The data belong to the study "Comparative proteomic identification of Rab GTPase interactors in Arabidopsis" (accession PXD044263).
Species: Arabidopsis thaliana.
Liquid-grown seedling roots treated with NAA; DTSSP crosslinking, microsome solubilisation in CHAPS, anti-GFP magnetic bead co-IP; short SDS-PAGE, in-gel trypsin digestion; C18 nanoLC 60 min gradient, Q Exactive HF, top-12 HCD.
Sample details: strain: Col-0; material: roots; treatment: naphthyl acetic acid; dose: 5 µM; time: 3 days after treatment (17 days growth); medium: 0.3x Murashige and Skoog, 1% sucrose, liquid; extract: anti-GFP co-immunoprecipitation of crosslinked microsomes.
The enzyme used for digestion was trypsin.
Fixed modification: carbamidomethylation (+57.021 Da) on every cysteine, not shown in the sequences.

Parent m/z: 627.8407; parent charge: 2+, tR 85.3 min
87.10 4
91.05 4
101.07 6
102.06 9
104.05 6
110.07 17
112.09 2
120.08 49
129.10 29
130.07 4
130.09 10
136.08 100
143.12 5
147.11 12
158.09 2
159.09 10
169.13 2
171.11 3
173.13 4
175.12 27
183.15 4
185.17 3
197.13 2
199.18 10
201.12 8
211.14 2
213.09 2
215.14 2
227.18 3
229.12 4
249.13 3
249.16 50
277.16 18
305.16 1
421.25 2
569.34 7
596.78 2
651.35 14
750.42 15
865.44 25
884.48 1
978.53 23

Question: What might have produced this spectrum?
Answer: {"YLIDVTEVFR": "99%"}

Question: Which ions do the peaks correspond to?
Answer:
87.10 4 ?
91.05 4 ?
101.07 6 ?
102.06 9 immonium E
104.05 6 ?
110.07 17 ?
112.09 2 immonium R-NH3
120.08 49 immonium F
129.10 29 ?
130.07 4 ?
130.09 10 ?
136.08 100 immonium Y
143.12 5 ?
147.11 12 ?
158.09 2 y1-NH3
159.09 10 ?
169.13 2 ?
171.11 3 ?
173.13 4 int. VT-CO
175.12 27 y1
183.15 4 ?
185.17 3 ?
197.13 2 ?
199.18 10 int. LI-CO
201.12 8 int. VT
211.14 2 ?
213.09 2 ?
215.14 2 ?
227.18 3 int. LI
229.12 4 int. ID
249.13 3 ?
249.16 50 a2
277.16 18 b2
305.16 1 y2-NH3
421.25 2 y3
569.34 7 ?
596.78 2 ?
651.35 14 y5
750.42 15 y6
865.44 25 y7
884.48 1 ?
978.53 23 y8

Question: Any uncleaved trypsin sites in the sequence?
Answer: It has none.